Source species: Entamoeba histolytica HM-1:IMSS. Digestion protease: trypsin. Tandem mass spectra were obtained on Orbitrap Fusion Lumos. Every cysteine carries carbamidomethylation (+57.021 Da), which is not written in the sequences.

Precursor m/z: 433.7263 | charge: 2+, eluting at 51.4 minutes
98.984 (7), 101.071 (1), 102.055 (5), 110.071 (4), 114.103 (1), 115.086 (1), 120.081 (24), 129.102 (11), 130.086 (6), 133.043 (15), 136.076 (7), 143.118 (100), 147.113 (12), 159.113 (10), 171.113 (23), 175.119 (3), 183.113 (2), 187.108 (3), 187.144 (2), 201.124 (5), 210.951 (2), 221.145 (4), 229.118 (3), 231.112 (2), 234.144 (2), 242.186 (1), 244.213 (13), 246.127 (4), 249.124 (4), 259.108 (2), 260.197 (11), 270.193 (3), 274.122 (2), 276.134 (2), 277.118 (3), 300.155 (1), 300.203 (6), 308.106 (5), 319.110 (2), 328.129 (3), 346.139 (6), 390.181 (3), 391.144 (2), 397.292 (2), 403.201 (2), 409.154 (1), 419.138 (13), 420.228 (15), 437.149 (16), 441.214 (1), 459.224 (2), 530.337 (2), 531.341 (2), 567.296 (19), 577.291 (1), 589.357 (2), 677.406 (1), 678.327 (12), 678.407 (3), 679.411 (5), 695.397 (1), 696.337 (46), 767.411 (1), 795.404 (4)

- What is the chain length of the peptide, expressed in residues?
  Its length is 7 residues.

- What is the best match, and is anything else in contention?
  AVEFCIK - 99%

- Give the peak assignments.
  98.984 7 unassigned
101.071 1 unassigned
102.055 5 E immonium
110.071 4 unassigned
114.103 1 unassigned
115.086 1 unassigned
120.081 24 F immonium
129.102 11 y1-H2O
130.086 6 y1-NH3
133.043 15 C(cam) immonium
136.076 7 unassigned
143.118 100 a2
147.113 12 y1
159.113 10 unassigned
171.113 23 b2
175.119 3 unassigned
183.113 2 unassigned
187.108 3 unassigned
187.144 2 unassigned
201.124 5 int(VE-CO)
210.951 2 unassigned
221.145 4 unassigned
229.118 3 int(VE)
231.112 2 unassigned
234.144 2 unassigned
242.186 1 y2-H2O
244.213 13 unassigned
246.127 4 int(CI-CO)
249.124 4 int(EF-CO)
259.108 2 int(EF-H2O)
260.197 11 y2
270.193 3 unassigned
274.122 2 int(CI)
276.134 2 unassigned
277.118 3 int(EF)
300.155 1 b3
300.203 6 unassigned
308.106 5 int(FC)
319.110 2 unassigned
328.129 3 unassigned
346.139 6 unassigned
390.181 3 unassigned
391.144 2 unassigned
397.292 2 unassigned
403.201 2 y3-NH3
409.154 1 unassigned
419.138 13 int(EFC-H2O)
420.228 15 y3
437.149 16 int(EFC)
441.214 1 unassigned
459.224 2 unassigned
530.337 2 unassigned
531.341 2 unassigned
567.296 19 y4
577.291 1 unassigned
589.357 2 unassigned
677.406 1 unassigned
678.327 12 y5-H2O
678.407 3 unassigned
679.411 5 unassigned
695.397 1 unassigned
696.337 46 y5
767.411 1 unassigned
795.404 4 y6

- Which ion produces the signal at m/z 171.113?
  It is b2 at m/z 171.113: the first 2 residues (AV), charge 1+.

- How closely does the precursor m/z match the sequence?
  The calculated m/z equals 433.7257; accordingly, the error equals +1.5 ppm.